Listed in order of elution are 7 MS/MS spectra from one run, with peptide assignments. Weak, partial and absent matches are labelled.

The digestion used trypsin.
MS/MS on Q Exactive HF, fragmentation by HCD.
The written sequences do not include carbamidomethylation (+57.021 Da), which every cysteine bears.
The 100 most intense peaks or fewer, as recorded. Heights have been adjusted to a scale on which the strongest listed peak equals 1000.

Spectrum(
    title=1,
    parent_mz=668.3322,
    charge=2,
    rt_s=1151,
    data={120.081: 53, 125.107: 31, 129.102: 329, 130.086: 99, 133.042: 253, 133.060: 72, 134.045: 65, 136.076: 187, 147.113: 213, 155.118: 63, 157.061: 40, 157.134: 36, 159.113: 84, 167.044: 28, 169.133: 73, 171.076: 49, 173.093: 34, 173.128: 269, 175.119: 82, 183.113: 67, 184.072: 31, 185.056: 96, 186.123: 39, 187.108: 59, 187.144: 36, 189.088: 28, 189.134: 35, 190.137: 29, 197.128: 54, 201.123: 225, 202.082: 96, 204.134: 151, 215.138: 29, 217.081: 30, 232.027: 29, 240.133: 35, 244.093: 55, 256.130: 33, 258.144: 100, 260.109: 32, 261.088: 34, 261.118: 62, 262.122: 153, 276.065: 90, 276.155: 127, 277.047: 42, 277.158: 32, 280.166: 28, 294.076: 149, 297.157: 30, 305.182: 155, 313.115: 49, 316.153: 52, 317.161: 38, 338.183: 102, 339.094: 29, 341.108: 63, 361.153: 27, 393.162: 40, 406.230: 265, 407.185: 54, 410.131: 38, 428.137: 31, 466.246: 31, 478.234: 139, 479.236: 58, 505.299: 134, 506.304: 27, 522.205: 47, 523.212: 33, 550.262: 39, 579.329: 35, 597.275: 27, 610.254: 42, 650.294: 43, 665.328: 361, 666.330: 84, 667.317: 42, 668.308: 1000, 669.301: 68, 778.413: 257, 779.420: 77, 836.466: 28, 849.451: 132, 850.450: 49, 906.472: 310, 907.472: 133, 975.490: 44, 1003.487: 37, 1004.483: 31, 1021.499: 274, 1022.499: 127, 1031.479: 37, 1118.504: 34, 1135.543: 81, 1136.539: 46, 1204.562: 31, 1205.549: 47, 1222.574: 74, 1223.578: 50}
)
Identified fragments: y1 +K (147.113), y2 +G (204.134), y3 +T (305.182), y4 +T (406.230), y5 +V (505.299), y6 +C (665.328), y7 +L (778.413), y8 +A (849.451), y9 +G (906.472), y10 +N[Deamidated] (1021.499), y11 +N (1135.543), y12 +S (1222.574), b2 +LS (201.123), b10 (1031.479), y1-H2O (129.102), y1-NH3 (130.086), y2-H2O (186.123), y2-NH3 (187.108), y10-H2O (1003.487), y12-H2O (1204.562), y12-NH3 (1205.549), b2-H2O (183.113), b3-H2O (297.157), a2 (173.128), int. SN-H2O (184.072), int. SN (202.082), int. N[Deamidated]GA (244.093), int. CVT (361.153), immonium C(cam) (133.042), immonium C(cam) isotope (134.045), y5 isotope (506.304), y6 isotope (666.330), y7 isotope (779.420), y8 isotope (850.450), y9 isotope (907.472), y10-H2O isotope (1004.483), y10 isotope (1022.499), y11 isotope (1136.539), y12 isotope (1223.578)
Match: LSNN[Deamidated]GALCVTTGK
Est. probability: 75%
Close rivals: LSNN[Deamidated]GAICVTTGK - 20%
I/L variants: identical fragment masses.

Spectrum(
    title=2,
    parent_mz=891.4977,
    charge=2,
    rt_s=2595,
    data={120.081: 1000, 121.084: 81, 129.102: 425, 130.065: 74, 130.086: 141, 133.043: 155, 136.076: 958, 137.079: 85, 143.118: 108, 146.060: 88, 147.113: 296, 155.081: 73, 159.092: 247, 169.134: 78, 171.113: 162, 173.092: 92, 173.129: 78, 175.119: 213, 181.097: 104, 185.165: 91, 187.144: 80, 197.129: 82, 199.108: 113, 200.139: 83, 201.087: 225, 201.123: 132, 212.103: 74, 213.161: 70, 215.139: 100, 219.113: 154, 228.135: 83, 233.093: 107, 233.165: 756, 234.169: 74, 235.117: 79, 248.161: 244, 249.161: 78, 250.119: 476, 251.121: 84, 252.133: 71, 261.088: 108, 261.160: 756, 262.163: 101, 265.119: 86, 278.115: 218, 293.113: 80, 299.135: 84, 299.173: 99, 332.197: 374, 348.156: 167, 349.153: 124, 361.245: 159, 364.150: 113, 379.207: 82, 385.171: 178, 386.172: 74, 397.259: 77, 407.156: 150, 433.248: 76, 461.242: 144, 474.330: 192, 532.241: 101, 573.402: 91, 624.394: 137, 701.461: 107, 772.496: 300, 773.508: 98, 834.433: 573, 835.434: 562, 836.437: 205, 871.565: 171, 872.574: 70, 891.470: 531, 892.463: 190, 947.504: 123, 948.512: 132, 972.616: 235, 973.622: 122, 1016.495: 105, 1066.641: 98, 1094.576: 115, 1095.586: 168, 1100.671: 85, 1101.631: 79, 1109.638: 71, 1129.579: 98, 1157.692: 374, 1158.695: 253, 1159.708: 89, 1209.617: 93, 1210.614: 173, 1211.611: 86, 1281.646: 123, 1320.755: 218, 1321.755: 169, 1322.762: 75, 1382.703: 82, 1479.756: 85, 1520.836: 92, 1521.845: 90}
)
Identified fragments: y1 +K (147.113), y2 +T (248.161), y3 +L (361.245), y4 +L (474.330), y5 +V (573.402), y6 +Q (701.461), y7 +A (772.496), y8 +V (871.565), y9 +T (972.616), y10 +Q (1100.671), y11 +G (1157.692), y12 +Y (1320.755), y14 +AE (1520.836), b2 +LF (261.160), b3 +A (332.197), b4 +E (461.242), y1-H2O (129.102), y1-NH3 (130.086), a2 (233.165), a4 (433.248), int. VA-CO (143.118), int. VA (171.113), int. AE-CO (173.092), int. TV-CO (173.129), int. VL-CO (185.165), int. LT-CO (187.144), int. LT-H2O (197.129), int. QV-CO (200.139), int. AE (201.087), int. TV (201.123), int. VL (213.161), int. LT (215.139), int. FA (219.113), int. QV (228.135), int. EY-CO (265.119), int. EY (293.113), int. VAQ (299.173), int. FAE (348.156), int. YGQ (349.153), int. AEY (364.150), immonium F (120.081), immonium Y (136.076), immonium F isotope (121.084), immonium Y isotope (137.079), a2 isotope (234.169), b2 isotope (262.163), y8 isotope (872.574), y9 isotope (973.622), y11 isotope (1158.695), y11 2nd isotope (1159.708), y12 isotope (1321.755), y12 2nd isotope (1322.762), y14 isotope (1521.845)
Match: LFAEYGQTVAQVLLTK isolated at M+1
Est. probability: 99%

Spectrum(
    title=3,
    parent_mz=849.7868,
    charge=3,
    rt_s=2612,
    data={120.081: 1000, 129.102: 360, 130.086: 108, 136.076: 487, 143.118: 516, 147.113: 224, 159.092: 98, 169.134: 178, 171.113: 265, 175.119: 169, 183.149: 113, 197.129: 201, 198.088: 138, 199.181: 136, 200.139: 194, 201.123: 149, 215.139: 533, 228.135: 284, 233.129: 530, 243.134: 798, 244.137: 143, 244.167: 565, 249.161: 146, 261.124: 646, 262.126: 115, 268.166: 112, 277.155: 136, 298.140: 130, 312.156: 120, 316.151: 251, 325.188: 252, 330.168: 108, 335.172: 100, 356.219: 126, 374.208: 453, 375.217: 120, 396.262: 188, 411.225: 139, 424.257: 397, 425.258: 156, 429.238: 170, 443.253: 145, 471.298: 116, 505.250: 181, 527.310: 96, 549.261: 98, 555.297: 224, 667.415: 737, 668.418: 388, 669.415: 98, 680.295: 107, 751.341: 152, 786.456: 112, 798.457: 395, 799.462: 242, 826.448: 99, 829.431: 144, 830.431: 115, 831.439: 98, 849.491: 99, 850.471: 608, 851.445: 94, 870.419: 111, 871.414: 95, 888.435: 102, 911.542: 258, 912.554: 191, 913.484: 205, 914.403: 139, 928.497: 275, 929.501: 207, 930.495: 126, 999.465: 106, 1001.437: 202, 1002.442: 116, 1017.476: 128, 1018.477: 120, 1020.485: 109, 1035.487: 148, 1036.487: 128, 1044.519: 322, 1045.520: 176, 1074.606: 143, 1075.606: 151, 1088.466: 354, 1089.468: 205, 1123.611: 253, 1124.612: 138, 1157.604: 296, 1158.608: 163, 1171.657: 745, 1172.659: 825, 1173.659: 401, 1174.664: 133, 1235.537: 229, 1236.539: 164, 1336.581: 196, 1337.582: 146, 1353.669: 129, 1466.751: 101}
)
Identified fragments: y1 +K (147.113), y2 +P (244.167), y5 +AGV (471.298), y7 +PV (667.415), y8 +M (798.457), y9 +I (911.542), y10 +Y (1074.606), y11 +P (1171.657), b2 +IE (243.134), b3 +L (356.219), b4 +S (443.253), b10 (1035.487), y1-H2O (129.102), y1-NH3 (130.086), b9-H2O (888.435), b10-H2O (1017.476), a2 (215.139), int. VAG (228.135), int. PVA (268.166), int. ELS-H2O (312.156), int. NLP (325.188), int. ELS (330.168), int. LPY (374.208), int. PVAGV (424.257), int. PYIM (505.250), immonium Y (136.076), b2 isotope (244.137), int. PVAGV isotope (425.258), y7 isotope (668.418), y7 2nd isotope (669.415), y8 isotope (799.462), b10-H2O isotope (1018.477), b10 isotope (1036.487), y10 isotope (1075.606), y11 isotope (1172.659), y11 2nd isotope (1173.659), y11 3rd isotope (1174.664)
Match: IELSSSTSTEINLPYIMPVAGVPK isolated at M+1
Est. probability: 99%

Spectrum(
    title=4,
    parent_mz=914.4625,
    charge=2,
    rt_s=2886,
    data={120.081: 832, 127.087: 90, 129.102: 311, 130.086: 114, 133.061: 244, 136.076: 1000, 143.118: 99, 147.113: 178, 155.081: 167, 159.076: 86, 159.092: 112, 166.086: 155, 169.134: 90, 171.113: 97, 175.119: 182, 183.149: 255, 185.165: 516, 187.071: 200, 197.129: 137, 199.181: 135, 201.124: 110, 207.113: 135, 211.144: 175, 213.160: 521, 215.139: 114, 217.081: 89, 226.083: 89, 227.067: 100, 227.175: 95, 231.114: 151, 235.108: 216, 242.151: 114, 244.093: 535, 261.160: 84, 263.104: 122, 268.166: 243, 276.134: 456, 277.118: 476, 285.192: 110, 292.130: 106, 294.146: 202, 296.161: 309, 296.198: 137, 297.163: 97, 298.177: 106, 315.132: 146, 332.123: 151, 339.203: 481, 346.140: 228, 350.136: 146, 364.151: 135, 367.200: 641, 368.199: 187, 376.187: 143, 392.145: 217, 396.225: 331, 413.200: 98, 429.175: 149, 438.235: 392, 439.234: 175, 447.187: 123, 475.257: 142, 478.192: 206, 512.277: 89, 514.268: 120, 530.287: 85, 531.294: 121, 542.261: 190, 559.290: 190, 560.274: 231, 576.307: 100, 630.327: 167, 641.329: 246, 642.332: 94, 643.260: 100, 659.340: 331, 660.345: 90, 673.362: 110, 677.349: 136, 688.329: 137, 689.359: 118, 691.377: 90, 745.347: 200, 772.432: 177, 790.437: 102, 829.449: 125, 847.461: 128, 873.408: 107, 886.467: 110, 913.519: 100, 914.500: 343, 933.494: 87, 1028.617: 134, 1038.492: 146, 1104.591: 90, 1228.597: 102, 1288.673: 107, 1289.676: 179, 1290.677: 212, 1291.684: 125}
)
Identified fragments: y1 +F (166.086), y2 +Q (294.146), y9 (1038.492), b2 +VL (213.160), b4 +FD (475.257), b5 +T (576.307), b6 +T (677.349), b7 +I (790.437), b8 +G (847.461), y2-H2O (276.134), y2-NH3 (277.118), y3-NH3 (392.145), b6-H2O (659.340), b7-H2O (772.432), b8-H2O (829.449), a2 (185.165), int. IGP (268.166), int. ADQ (315.132), int. PLQ (339.203), int. FDT-H2O (346.140), int. YAD (350.136), int. FDT (364.151), int. LFD (376.187), int. GPLQ (396.225), int. QYAD (478.192), int. PLQYAD (688.329), immonium F (120.081), immonium Y (136.076), b6-H2O isotope (660.345)
Match: VLFDTTIGPLQYADQF
Est. probability: 99%

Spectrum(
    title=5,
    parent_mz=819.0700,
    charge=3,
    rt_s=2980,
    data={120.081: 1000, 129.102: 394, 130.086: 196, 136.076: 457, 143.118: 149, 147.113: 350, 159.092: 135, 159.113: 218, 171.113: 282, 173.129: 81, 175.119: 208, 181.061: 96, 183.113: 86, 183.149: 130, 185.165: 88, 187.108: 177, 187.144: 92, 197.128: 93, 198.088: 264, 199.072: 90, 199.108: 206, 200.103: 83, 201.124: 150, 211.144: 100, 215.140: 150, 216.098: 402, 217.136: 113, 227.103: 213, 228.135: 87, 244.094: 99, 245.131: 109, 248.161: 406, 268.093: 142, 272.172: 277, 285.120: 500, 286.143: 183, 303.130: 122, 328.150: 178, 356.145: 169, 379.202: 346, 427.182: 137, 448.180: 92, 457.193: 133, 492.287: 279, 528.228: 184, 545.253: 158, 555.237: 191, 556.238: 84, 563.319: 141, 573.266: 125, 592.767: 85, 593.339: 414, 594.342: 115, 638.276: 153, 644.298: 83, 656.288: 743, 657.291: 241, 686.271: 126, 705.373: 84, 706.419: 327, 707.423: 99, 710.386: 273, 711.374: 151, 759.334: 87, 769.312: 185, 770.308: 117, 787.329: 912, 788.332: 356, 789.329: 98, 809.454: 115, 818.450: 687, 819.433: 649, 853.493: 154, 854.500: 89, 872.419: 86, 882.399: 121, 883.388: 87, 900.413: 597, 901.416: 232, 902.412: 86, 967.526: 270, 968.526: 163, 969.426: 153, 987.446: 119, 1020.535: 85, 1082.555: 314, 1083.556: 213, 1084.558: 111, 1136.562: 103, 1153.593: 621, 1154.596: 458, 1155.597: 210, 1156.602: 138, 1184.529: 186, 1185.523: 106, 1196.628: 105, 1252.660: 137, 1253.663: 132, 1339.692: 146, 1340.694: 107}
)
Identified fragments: y1 +K (147.113), y2 +T (248.161), y3 +M (379.202), y4 +L (492.287), y5 +T (593.339), y6 +L (706.419), y7 +F (853.493), y8 +N (967.526), y9 +D (1082.555), y10 +A (1153.593), y11 +V (1252.660), y12 +S (1339.692), b2 +TP (199.108), b3 +E (328.150), b4 +E (457.193), b5 +A (528.228), b6 +Q (656.288), b7 +M (787.329), b8 +I (900.413), b9 +S (987.446), y1-H2O (129.102), y1-NH3 (130.086), y10-NH3 (1136.562), b6-H2O (638.276), b7-H2O (769.312), b8-H2O (882.399), b8-NH3 (883.388), b9-H2O (969.426), b11-H2O (1184.529), a2 (171.113), a7 (759.334), a8 (872.419), int. SV-CO (159.113), int. IS-CO (173.129), int. IS-H2O (183.113), int. SV (187.108), int. LT-CO (187.144), int. LT-H2O (197.128), int. SQ-H2O (198.088), int. AQ (200.103), int. IS (201.124), int. LT (215.140), int. SQ (216.098), int. MI-CO (217.136), int. PE (227.103), int. MI (245.131), int. SQS-H2O (285.120), int. SQS (303.130), int. PEE (356.145), int. PEEA (427.182), int. ADNF (448.180), int. PEEAQ (555.237), immonium F (120.081), int. PEEAQ isotope (556.238), y5 isotope (594.342), b6 isotope (657.291), y6 isotope (707.423), b7 isotope (788.332), b7 2nd isotope (789.329), y7 isotope (854.500), b8 isotope (901.416), b8 2nd isotope (902.412), y8 isotope (968.526), y9 isotope (1083.556), y9 2nd isotope (1084.558), y10 isotope (1154.596), y10 2nd isotope (1155.597), y10 3rd isotope (1156.602), b11-H2O isotope (1185.523), y11 isotope (1253.663), y12 isotope (1340.694)
Match: TPEEAQMISQSVADNFLTLMTK isolated at M+1
Est. probability: 90%

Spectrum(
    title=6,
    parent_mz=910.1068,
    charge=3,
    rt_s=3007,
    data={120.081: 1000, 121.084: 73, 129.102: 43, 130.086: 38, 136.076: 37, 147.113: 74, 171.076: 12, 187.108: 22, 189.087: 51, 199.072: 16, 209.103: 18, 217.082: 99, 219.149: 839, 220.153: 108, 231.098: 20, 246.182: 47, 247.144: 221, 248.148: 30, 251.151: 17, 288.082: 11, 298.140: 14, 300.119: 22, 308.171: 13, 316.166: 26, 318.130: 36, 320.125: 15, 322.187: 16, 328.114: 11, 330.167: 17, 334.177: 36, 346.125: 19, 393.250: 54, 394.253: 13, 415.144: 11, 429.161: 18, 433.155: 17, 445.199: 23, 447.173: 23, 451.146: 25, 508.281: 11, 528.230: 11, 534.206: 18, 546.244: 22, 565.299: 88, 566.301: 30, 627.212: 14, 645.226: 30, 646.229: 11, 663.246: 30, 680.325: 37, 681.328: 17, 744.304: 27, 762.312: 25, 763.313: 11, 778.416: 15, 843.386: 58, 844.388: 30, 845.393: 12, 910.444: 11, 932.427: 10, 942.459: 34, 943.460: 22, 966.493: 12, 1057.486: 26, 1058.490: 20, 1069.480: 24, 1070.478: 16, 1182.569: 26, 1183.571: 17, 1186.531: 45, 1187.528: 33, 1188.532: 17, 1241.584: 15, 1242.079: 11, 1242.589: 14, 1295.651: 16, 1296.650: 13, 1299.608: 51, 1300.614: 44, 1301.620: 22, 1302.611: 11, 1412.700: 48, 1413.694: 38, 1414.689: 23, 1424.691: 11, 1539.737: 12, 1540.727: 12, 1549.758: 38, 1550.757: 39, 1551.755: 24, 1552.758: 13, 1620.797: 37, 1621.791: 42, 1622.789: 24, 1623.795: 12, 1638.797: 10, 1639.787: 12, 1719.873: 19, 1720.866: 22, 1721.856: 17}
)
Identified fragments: y1 +K (147.113), y2 +V (246.182), y3 +F (393.250), y4 +D (508.281), y5 +G (565.299), y6 +D (680.325), y7 +Y (843.386), y8 +V (942.459), y9 +D (1057.486), y10 +E (1186.531), y11 +I (1299.608), y12 +L (1412.700), y13 +H (1549.758), y14 +A (1620.797), y15 +V (1719.873), b2 +FV (247.144), b3 +S (334.177), b22++ (1241.584), y1-H2O (129.102), y1-NH3 (130.086), b3-H2O (316.166), a2 (219.149), int. VS (187.108), int. SE-CO (189.087), int. SE-H2O (199.072), int. AH (209.103), int. SE (217.082), int. ET (231.098), int. HL (251.151), int. DGD (288.082), int. SET-H2O (300.119), int. VAH (308.171), int. SET (318.130), int. GDF (320.125), int. AHL (322.187), int. ETD-H2O (328.114), int. TEV (330.167), int. ETD (346.125), int. SETD (433.155), int. ETDT (447.173), int. YDGD (451.146), immonium F (120.081), immonium Y (136.076), immonium F isotope (121.084), a2 isotope (220.153), b2 isotope (248.148), y3 isotope (394.253), y5 isotope (566.301), y6 isotope (681.328), y7 isotope (844.388), y7 2nd isotope (845.393), y8 isotope (943.460), y9 isotope (1058.490), y10 isotope (1187.528), y10 2nd isotope (1188.532), b22++ isotope (1242.079), b22++ 2nd isotope (1242.589), y11 isotope (1300.614), y11 2nd isotope (1301.620), y12 isotope (1413.694), y12 2nd isotope (1414.689), y13 isotope (1550.757), y13 2nd isotope (1551.755), y13 3rd isotope (1552.758), y14 isotope (1621.791), y14 2nd isotope (1622.789), y14 3rd isotope (1623.795), y15 isotope (1720.866), y15 2nd isotope (1721.856)
Match: FVSETDTEVVAHLIEDVYDGDFVK isolated at M+1
Est. probability: 99%

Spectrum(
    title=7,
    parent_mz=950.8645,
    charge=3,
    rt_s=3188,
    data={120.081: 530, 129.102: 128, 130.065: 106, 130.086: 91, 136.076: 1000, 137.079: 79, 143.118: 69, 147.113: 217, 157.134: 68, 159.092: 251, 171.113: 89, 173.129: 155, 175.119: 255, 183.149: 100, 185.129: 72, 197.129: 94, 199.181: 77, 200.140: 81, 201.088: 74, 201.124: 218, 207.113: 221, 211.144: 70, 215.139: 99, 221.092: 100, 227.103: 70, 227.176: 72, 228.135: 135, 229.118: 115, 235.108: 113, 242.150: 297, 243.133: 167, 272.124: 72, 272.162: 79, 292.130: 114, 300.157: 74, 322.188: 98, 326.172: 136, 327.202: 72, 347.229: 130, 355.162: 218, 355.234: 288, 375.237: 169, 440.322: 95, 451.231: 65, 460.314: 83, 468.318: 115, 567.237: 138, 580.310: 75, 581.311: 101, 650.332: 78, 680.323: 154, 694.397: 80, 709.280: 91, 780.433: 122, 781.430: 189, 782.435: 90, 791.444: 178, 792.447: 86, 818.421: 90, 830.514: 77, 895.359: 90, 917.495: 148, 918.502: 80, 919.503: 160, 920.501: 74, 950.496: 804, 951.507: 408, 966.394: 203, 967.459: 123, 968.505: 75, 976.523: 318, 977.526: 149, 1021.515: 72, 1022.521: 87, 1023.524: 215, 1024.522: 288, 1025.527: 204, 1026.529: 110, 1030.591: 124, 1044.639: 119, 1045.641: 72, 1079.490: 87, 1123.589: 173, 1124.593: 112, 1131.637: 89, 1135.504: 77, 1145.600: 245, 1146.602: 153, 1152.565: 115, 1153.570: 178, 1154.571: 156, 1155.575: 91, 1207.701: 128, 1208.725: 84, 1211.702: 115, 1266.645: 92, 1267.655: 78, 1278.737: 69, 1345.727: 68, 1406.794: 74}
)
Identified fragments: y1 +R (175.119), y2 +F (322.188), y3 +E (451.231), y7 (791.444), y9 +GA (919.503), y10 +G (976.523), y11 +F (1123.589), b3 +GAL (242.150), b4 +L (355.234), b5 +L (468.318), a5 (440.322), immonium F (120.081), y7 isotope (792.447), y9 isotope (920.501), y10 isotope (977.526), y11 isotope (1124.593)
Match: GALLLPPGPGPFPAVIDLFGGAGGLIEFR isolated at M+2
Est. probability: 90%